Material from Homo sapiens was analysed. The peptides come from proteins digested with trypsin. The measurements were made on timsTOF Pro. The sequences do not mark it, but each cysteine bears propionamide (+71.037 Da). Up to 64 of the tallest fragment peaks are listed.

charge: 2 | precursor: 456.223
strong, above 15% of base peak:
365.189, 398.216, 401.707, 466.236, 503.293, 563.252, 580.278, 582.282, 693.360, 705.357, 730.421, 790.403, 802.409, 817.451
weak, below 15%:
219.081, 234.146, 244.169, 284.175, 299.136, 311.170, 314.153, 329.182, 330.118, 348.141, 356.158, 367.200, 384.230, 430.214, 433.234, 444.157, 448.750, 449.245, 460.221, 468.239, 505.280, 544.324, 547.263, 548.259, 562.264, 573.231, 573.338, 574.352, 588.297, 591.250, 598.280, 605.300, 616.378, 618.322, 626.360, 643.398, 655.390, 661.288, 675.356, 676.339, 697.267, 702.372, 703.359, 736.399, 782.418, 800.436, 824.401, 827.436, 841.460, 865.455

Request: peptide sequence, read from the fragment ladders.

Precursor at m/z 456.223 and 2+, hence neutral mass 910.431 Da.

y ladder (C-terminus first), start = water + proton (19.018):
y2 234.146: +215.128 = a gap consistent with K + S
y3 365.189: +131.043 = M
y4 466.236: +101.047 = T
y5 580.278: +114.042 = N
y6 693.360: +113.082 = L/I
y7 824.401: +131.041 = M
From the final y ion to the full peptide (MH+): 87.04 = S

Reading from the N-terminal end, the b series starts at a proton (1.007):
b2 219.081: +218.074 = a gap consistent with A + M(+15.99), or M + S
b(n) 547.263: +328.182 = a gap (residues unknown)
Step from the final b ion to the whole peptide (MH+ - H2O): 346.17 = a gap (residues unknown)

That gives SMLNTM[gap 215.128]; these steps do not settle the rest. Leu and Ile weigh the same, so both are written L.

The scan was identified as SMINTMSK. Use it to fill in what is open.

SK accounts for the 215.128 gap (calc. 215.127).
The peptide's calculated mass is 910.425 Da.

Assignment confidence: 0.99
Annotated peaks:
219.081 b2
234.146 y2
314.153 b3-18
329.182 int INT
365.189 y3
466.236 y4
547.263 b5
562.264 y5-18
563.252 y5-17
580.278 y5
675.356 y6-18
676.339 y6-17
693.360 y6
824.401 y7